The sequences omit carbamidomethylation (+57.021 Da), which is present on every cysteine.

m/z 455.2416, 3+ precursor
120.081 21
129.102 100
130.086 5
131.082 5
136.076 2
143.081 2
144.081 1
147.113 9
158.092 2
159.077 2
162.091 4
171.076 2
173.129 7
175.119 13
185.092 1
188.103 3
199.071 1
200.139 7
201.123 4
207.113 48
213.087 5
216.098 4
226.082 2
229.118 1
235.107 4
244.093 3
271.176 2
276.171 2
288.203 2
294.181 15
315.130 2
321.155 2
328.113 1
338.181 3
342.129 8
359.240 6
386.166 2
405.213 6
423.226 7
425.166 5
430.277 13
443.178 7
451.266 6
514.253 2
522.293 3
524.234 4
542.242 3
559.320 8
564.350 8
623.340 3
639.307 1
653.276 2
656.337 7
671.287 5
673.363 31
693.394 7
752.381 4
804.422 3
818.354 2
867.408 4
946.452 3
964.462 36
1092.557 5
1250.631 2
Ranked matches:
* ISAKPDETVEFK (high)
PTMs: none | Error: -0.1 ppm | Cleavages seen: 11 of 11 | Observed mass: 1362.703 Da | Residues the ladder does not order: none
Ion assignments: 120.08 = imm F, 129.10 = y1-18, 130.09 = y1-17, 147.11 = y1, 173.13 = a2, 201.12 = b2, 276.17 = y2-18, 294.18 = y2, 342.13 = int(PDE), 405.21 = y3-18, 423.23 = y3, 443.18 = int(PDET), 522.29 = y4, 542.24 = int(PDETV), 623.34 = y5, 671.29 = int(PDETVE), 752.38 = y6, 867.41 = y7, 946.45 = y8-18, 964.46 = y8, 1092.56 = y9, 1250.63 = y11

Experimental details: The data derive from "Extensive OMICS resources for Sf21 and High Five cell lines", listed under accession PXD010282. The study's record names Spodoptera frugiperda and Trichoplusia ni. The sample: strain: Sf21; material: cells; extract: tryptic peptides, high pH reversed-phase prefractionated; method: MaxQuant Andromeda peak list, HCD FTMS. enzyme=trypsin. These are deconvoluted peaks, so an ion of higher charge, the precursor included, can appear at its 1+ m/z.